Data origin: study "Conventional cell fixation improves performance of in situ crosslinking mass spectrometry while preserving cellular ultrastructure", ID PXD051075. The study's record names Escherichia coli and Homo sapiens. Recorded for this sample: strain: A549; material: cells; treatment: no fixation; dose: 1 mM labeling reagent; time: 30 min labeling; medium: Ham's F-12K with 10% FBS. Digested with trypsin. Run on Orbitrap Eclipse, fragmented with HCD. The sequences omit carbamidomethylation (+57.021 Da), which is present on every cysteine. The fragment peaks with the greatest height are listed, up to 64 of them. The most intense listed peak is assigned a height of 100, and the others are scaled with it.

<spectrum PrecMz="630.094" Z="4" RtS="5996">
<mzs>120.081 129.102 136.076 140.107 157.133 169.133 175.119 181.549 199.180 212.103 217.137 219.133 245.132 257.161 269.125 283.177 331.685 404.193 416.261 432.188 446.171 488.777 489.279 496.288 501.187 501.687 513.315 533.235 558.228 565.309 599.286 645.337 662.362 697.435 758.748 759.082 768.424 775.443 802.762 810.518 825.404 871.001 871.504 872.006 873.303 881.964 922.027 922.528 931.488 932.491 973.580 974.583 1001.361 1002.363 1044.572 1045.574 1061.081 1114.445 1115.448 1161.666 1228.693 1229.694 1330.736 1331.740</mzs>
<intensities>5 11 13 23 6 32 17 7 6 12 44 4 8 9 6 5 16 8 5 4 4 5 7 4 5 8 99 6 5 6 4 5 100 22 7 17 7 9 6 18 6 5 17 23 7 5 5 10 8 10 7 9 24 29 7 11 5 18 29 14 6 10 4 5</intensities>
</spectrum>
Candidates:
1) IMGPNYTPGKKEDLYLK(+56.03)PIQR 0.40
2) none of these 0.60
Interpreted peaks: 136.08: imm Y, 175.12: y1, 217.14: a2, 245.13: b2, 257.16: y4 2+, 269.13: int(GPN), 283.18: int(PGK), 416.26: y3, 432.19: int(GPNY), 496.29: y4-NH3, 513.32: y4, 697.44: y5, 810.52: y6, 871.00: y14 2+, 973.58: y7, 1330.74: y10, 1331.74: y10 isotope